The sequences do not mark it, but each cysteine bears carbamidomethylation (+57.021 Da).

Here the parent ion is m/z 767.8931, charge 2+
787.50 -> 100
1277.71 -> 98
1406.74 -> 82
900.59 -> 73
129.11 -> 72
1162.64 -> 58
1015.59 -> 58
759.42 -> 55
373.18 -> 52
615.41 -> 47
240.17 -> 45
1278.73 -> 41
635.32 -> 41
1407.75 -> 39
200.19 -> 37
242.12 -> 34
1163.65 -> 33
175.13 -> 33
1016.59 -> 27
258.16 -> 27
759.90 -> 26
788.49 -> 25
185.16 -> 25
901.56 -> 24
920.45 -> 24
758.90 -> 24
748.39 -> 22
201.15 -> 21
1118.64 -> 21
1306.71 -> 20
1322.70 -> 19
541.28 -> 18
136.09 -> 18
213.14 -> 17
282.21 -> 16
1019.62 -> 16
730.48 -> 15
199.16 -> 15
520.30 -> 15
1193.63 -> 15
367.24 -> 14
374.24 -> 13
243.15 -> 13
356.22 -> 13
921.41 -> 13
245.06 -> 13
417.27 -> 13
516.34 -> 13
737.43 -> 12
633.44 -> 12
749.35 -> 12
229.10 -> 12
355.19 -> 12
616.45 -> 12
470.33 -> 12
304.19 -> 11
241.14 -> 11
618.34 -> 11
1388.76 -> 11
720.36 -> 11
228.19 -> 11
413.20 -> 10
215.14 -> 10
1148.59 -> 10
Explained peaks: 175.13 (y1 +R), 304.19 (y2 +E), 417.27 (y3 +L), 516.34 (y4 +V), 615.41 (y5 +V), 730.48 (y6 +D), 787.50 (y7 +G), 900.59 (y8 +L), 1015.59 (y9 +D), 1162.64 (y10 +F), 1277.71 (y11 +D), 1406.74 (y12 +E), 258.16 (b2 +KE), 373.18 (b3 +D), 520.30 (b4 +F), 635.32 (b5 +D), 748.39 (b6 +L), 920.45 (b8 +GD), 1019.62 (b9 +V), 1118.64 (b10 +V), 1388.76 (y12-H2O), 240.17 (b2-H2O), 355.19 (b3-H2O), 356.22 (b3-NH3), 618.34 (b5-NH3), 720.36 (a6), 758.90 (prec-H2O²⁺), 374.24 (b3 13C), 616.45 (y5 13C), 749.35 (b6 13C), 788.49 (y7 13C), 901.56 (y8 13C), 921.41 (b8 13C), 1016.59 (y9 13C), 1163.65 (y10 13C), 1278.73 (y11 13C), 1407.75 (y12 13C)
Proposed peptide: KEDFDLGDVVLER 0.99
Precursor error: +2.7 ppm; Share of listed intensity explained: 68%; Bond coverage: 12 of 12; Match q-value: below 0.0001; Species: Nitrosopumilus maritimus; Measured neutral mass: 1533.772 Da; Order not fixed by the main ion series: none

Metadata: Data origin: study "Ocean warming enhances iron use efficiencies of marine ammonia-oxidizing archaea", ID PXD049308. The sample was obtained from Nitrosopumilus maritimus SCM1. Recorded for this sample: strain: SCM1; material: whole cells; medium: trace metal clean medium with 1 mM ammonia. Cleavage enzyme: trypsin. Mass spectrometer used: Orbitrap Fusion. MS2 resolution: low (0.5 m/z tolerance).